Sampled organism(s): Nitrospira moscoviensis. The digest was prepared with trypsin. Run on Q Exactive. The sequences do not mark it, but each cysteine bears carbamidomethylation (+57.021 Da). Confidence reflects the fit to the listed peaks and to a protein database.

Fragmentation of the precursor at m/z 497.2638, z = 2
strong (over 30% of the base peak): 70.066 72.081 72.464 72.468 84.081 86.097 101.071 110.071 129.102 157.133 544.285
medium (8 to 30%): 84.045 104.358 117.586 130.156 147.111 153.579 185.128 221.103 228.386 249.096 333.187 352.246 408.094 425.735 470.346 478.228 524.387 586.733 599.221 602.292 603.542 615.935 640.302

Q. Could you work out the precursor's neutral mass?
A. A neutral mass of 992.513 Da follows from (m/z − 1.00728) × 2.

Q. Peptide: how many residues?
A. 8 amino acid residues.

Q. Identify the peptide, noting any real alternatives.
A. ALQHPNWK
Probability correct: 95%

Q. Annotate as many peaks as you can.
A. 147.111 y1, 333.187 y2, 544.285 y4, 185.128 b2, 129.102 y1-H2O, 157.133 a2, 70.066 imm(P), 84.045 imm(Q-NH3), 84.081 imm(K-NH3), 86.097 imm(L/I), 101.071 imm(Q), 110.071 imm(H)

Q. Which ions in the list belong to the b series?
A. b2.

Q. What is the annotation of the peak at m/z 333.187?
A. m/z 333.187 is assigned as y2, that is, the last 2 residues (WK), charge 1+.

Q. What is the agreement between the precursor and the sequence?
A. Calculated m/z: 497.2669; error: -6.2 ppm.